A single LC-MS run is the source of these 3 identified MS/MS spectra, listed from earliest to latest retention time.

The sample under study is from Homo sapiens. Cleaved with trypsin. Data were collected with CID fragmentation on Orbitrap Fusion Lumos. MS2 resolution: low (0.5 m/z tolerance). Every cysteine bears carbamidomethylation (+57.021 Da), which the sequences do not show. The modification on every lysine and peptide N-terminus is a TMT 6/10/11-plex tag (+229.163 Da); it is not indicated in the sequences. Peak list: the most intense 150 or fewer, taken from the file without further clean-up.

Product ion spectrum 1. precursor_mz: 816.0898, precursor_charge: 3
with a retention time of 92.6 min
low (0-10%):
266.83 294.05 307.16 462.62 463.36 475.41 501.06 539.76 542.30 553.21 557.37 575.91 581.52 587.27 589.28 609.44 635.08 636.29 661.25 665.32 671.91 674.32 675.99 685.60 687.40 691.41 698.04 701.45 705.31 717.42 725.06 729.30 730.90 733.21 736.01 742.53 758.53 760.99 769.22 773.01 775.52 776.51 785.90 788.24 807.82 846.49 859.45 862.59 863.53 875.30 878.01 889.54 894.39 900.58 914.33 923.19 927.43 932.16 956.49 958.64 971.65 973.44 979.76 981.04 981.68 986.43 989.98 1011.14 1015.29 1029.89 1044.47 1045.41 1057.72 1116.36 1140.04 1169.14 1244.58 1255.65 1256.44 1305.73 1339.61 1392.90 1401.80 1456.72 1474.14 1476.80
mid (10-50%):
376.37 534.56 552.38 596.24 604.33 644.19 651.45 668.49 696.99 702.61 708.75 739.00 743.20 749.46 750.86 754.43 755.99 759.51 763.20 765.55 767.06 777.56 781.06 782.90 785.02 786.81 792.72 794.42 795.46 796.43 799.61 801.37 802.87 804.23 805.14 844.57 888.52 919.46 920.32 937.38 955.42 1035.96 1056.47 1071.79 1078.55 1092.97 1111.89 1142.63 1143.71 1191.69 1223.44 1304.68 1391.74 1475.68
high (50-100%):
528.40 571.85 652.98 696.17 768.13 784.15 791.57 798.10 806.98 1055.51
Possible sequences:
#1 TESGEETDLISPPQEEVK (fairly confident)
Formula: C99[13C]8H174N22[15N]2O40; Cleavages seen: 8 of 17; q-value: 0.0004; Species: Homo sapiens
Annotation: 528.40 y7(2+), 652.98 b10(2+), 1055.51 y7, 696.17 b11(2+), 571.85 y8(2+), 1142.63 y8, 1391.74 b11, 596.24 b9(2+), 376.37 y1, 1304.68 b10, 1191.69 b9, 1056.47 y7+i, 1035.96 b17(2+), 1143.71 y8+i, 1078.55 b8, 604.33 b4 or y3, 958.64 y6, 736.01 b12-18(2+), 986.43 b16(2+), 742.53 y11(2+), 1392.90 b11+i, 475.41 y2, 1305.73 b10+i

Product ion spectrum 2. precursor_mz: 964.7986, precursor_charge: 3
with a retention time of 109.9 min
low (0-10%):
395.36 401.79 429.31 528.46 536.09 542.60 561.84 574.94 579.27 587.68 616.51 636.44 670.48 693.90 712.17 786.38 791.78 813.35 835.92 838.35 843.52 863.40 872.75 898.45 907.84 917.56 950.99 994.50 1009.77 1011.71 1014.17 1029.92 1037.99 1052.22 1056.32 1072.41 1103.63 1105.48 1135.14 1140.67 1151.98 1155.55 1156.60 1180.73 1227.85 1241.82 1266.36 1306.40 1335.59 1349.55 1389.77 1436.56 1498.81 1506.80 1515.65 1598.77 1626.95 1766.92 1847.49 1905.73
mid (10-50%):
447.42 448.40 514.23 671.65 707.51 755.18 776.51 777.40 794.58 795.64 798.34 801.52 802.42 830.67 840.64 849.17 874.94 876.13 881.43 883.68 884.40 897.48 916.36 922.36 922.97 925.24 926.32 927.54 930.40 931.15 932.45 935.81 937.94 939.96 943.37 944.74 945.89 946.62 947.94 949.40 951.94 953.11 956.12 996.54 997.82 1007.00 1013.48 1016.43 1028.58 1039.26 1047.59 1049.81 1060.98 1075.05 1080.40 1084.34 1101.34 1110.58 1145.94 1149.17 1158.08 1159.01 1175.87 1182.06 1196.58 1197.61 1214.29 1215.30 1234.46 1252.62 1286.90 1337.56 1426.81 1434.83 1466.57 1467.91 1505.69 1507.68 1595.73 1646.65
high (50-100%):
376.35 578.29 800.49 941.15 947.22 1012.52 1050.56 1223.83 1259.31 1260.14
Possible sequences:
#1 AQIEEPDPPEMETSLDSSEMAK (confident)
Formula: C116[13C]8H200N26[15N]2O46S2; Cleavages seen: 16 of 21; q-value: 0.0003; Species: Homo sapiens
Annotation: 1259.31 b21(2+), 1012.52 b7, 800.49 b5, 941.15 y15(2+), 1223.83 b20(2+), 376.35 y1, 578.29 y3, 996.54 y7, 883.68 b14-18(2+) or y14-18(2+), 1158.08 b19(2+), 1049.81 b17(2+), 939.96 b15-18(2+), 881.43 y6, 949.40 b15(2+), 447.42 y2, 1013.48 b7+i, 1149.17 b19-18(2+), 849.17 b13(2+), 1466.57 b11, 794.58 y5, 707.51 y4, 798.34 b12(2+), 801.52 b5+i, 1196.58 y9, 897.48 b6, 1595.73 b12, 777.40 y5-17, 776.51 y5-18, 1426.81 y11, 429.31 b2, 898.45 b6+i, 1335.59 b10, 994.50 b7-18, 579.27 y3+i, 542.60 b3

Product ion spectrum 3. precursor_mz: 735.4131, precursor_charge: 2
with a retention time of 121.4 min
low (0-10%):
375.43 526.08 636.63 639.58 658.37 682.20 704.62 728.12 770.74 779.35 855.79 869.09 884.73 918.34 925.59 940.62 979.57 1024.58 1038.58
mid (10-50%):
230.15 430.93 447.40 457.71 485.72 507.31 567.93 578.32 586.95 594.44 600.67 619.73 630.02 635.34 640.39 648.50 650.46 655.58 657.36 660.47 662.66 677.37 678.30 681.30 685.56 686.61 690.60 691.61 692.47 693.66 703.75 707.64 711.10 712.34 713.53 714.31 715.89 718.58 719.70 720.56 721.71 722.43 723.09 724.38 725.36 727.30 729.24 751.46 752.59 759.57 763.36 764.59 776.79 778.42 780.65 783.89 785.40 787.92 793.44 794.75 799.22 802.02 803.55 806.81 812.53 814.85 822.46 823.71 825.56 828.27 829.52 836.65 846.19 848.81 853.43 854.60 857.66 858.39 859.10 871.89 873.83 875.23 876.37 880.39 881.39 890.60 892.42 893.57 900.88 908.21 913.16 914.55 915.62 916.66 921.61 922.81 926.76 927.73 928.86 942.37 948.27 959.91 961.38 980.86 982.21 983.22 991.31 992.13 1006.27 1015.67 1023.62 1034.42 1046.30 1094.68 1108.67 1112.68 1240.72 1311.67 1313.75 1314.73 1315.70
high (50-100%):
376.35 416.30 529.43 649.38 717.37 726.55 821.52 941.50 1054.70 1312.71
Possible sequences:
#1 WLYEAMAK (confident)
Formula: C64[13C]8H110N12[15N]2O16S; Cleavages seen: 7 of 7; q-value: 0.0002; Species: Homo sapiens
Annotation: 941.50 y6, 1054.70 y7, 726.55 precursor-18(2+), 529.43 b2, 821.52 b4, 649.38 y4, 376.35 y1, 416.30 b1, 578.32 y3, 778.42 y5, 1023.62 b6, 892.42 b5, 692.47 b3, 1094.68 b7, 942.37 y6+i, 447.40 y2, 650.46 y4+i, 893.57 b5+i, 822.46 b4+i, 693.66 b3+i, 779.35 y5+i, 1024.58 b6+i